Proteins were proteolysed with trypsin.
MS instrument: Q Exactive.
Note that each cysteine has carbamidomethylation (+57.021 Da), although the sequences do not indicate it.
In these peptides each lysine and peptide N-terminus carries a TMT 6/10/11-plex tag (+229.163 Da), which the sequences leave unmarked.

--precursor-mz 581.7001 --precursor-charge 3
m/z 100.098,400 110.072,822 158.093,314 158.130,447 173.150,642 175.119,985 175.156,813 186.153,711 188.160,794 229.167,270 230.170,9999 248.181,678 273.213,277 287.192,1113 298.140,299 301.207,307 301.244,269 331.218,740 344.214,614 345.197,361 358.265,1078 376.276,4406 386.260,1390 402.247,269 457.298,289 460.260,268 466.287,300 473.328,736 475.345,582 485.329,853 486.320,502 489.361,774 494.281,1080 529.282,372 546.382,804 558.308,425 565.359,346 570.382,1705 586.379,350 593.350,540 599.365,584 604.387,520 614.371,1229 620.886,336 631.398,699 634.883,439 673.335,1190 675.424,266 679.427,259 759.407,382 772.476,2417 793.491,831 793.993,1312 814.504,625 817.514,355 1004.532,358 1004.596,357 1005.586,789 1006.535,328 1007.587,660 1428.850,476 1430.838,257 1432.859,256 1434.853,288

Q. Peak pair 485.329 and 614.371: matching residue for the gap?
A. A residue mass of 129.043, that of glutamate (E), matches the observed gap of 129.042.

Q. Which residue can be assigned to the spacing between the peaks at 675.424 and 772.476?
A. Gap 97.052: proline (P), residue mass 97.053.

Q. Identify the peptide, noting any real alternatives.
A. GVVEKPEAVK
Assignment confidence: firm, 99%

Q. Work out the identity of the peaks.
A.
m/z 376.276: y1
m/z 475.345: y2
m/z 546.382: y3
m/z 675.424: y4
m/z 772.476: y5
m/z 679.427: y8++
m/z 287.192: b1
m/z 386.260: b2
m/z 485.329: b3
m/z 614.371: b4
m/z 486.320: b5++
m/z 599.365: b7++
m/z 634.883: b8++
m/z 620.886: y7-H2O++
m/z 358.265: a2
m/z 586.379: a4
m/z 298.140: PEA internal
m/z 230.170: intact tag

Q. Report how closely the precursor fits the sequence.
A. The error is -7.2 ppm relative to the theoretical m/z of 581.7043.

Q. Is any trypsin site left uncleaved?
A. No missed cleavages.